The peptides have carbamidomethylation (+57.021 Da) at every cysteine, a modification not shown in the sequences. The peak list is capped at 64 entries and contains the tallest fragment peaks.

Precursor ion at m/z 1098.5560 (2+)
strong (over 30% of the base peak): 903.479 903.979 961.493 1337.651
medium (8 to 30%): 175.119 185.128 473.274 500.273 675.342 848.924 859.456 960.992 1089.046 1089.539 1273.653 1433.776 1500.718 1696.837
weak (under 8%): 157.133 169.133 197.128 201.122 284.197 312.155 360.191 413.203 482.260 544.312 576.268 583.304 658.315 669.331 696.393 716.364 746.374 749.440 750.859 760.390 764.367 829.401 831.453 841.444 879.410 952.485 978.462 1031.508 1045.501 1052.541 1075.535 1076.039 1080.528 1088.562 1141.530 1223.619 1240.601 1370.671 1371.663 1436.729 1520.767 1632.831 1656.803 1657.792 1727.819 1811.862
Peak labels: 157.133: a2, 175.119: y1, 185.128: b2, 284.197: b3, 312.155: DPV internal, 360.191: PVY internal, 413.203: VTDP internal, 482.260: b5-18, 500.273: b5, 669.331: y12(2+), 696.393: b7, 750.859: y13(2+), 764.367: y7, 841.444: b8-18, 848.924: y15(2+), 859.456: b8, 978.462: y9, 1089.539: prec-18(2+), 1141.530: y10, 1240.601: y11, 1273.653: y12-64, 1337.651: y12, 1500.718: y13, 1632.831: y15-64, 1696.837: y15, 1811.862: y16
Peptide call: IAVTDPVYPVYVDTNVM(+15.99)AGR
ID confidence: confident, 99%
Modified residues: oxidation on M17; Molecular formula: C98H154N24O31S; Intensity explained: 40%; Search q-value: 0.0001; Residues the ladder does not order: I1-A2, P6-V7, V12-D13, T14-G19

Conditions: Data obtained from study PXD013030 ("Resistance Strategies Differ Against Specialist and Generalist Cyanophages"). Experimental condition: organism: Synechococcus; treatment: cyanophage infection. Proteolysis: trypsin. Data were collected with HCD fragmentation on Q Exactive.